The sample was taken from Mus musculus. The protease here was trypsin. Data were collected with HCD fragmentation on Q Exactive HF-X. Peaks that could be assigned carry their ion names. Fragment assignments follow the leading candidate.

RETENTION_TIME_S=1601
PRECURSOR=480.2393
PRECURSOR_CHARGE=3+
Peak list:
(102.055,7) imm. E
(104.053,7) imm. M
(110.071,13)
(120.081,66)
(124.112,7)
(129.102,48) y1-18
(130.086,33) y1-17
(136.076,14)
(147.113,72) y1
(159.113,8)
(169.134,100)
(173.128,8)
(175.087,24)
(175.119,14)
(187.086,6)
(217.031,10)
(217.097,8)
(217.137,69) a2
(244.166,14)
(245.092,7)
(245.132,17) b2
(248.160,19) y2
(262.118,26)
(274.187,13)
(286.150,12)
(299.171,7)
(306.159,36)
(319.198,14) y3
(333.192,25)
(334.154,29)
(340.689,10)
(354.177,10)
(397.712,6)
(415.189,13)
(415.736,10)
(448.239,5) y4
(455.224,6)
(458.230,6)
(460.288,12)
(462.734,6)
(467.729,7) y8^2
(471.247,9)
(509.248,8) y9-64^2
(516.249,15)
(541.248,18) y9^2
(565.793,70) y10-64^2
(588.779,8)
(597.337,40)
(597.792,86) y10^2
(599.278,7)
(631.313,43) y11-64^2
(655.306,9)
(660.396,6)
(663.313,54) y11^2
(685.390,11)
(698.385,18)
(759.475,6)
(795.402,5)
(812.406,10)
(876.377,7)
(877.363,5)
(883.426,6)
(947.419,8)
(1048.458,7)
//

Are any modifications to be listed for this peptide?
Yes. Modification entry: oxidation on M4.

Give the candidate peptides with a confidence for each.
LMLM(+15.99)SRNEEATK (99%)

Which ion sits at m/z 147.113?
m/z 147.113 is identified as y1, representing the last residue (K), charge 1+.

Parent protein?
RNA-binding protein FXR1 (Fxr1, Q61584), residues 196 to 207.

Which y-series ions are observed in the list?
y1, y2, y3, y4, y8, y9, y10 and y11.

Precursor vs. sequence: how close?
Calculated m/z: 480.2391; error: +0.3 ppm.